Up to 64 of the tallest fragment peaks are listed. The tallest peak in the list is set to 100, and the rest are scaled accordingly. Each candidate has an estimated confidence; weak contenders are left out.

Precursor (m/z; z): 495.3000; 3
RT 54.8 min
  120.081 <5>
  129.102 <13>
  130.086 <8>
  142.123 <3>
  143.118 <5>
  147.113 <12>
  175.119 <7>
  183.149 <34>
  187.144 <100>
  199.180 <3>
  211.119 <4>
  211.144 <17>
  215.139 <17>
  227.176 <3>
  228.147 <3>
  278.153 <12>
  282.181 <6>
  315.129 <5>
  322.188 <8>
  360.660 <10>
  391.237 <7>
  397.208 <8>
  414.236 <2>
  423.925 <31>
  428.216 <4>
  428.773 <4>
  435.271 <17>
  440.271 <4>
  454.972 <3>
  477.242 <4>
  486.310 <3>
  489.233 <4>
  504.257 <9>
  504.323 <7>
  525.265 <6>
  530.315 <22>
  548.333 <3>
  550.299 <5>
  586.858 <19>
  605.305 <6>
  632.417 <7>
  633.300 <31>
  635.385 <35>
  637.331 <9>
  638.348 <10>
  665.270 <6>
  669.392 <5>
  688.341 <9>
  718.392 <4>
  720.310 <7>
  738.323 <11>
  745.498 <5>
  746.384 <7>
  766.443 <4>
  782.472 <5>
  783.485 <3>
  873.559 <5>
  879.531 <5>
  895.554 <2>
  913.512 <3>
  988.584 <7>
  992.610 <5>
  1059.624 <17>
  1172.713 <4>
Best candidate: TLPLADQIKILMK (confidence 99%)
PTMs: none
Elemental formula: C68H122N16O18S
Precursor error: -4.2 ppm
Backbone bonds with an ion: 11 of 12
Protein: DNA-directed RNA polymerase III subunit RPC5 (POLR3E, Q9NVU0)
Protein positions: 275-287
Species: Homo sapiens
Peak identities: 147.113 -> y1 | 278.153 -> y2 | 391.237 -> y3 | 504.323 -> y4 | 632.417 -> y5 | 745.498 -> y6 | 873.559 -> y7 | 988.584 -> y8 | 1059.624 -> y9 | 530.315 -> y9^2 | 1172.713 -> y10 | 586.858 -> y10^2 | 635.385 -> y11^2 | 423.925 -> y11^3 | 215.139 -> b2 | 669.392 -> b12^2 | 129.102 -> y1-18 | 130.086 -> y1-17 | 486.310 -> y4-18 | 428.773 -> y7-17^2 | 187.144 -> a2 | 183.149 -> int. LP-28 | 199.180 -> int. IL-28 | 211.144 -> int. LP | 227.176 -> int. IL | 282.181 -> int. PLA | 315.129 -> int. ADQ | 397.208 -> int. PLAD | 428.216 -> int. LADQ | 525.265 -> int. PLADQ | 638.348 -> int. PLADQI

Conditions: In terms of species, the sample is from Homo sapiens. The digest was prepared with trypsin. Peptide fragmentation: HCD.